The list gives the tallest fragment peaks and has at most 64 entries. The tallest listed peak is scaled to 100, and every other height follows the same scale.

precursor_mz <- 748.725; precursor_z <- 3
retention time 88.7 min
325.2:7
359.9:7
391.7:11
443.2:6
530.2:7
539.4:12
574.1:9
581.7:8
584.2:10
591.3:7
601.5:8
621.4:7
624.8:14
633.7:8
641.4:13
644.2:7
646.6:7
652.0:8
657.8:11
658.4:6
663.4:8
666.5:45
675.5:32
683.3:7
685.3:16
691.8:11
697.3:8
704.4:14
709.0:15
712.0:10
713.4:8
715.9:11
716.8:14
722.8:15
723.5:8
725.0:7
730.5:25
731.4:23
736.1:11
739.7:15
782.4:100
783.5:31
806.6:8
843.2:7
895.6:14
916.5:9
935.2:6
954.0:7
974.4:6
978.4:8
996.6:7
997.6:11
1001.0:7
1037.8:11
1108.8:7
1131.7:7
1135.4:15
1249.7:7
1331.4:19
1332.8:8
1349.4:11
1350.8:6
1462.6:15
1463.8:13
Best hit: AVDEKGWEYGITIPPDTKPK - 0.90
Modified residues: none; Protein match: Myoferlin (MYOF, A0A8C0N0J5); Position in protein: 974-993; Protein's organism: Canis lupus; Stretches of unproven order: A1-V2, D3-Y9, P15-K18, P19-K20
Matched peaks:
685.3	y6
782.4	y7 +P
391.7	y7++
895.6	y8 +I
996.6	y9 +T
584.2	y11++ +GI
1037.8	y18++
1135.4	b10
624.8	b11++ +I
1349.4	b12 +T
675.5	b12++
1462.6	b13 +I
1001.0	b18++
978.4	y9-H2O
666.5	b12-H2O++
722.8	b13-H2O++
783.5	y7 M+1

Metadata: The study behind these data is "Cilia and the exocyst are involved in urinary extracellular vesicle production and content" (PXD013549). Sample species: Canis lupus familiaris. Recorded for this sample: strain: MDCK; material: extracellular vesicles from conditioned medium; medium: MEM with 5% exosome-depleted FBS; extract: ultracentrifugation pellet, tryptic digest. The protease used was trypsin. Instrument | LTQ Orbitrap Elite. MS2 resolution: low (0.5 m/z tolerance).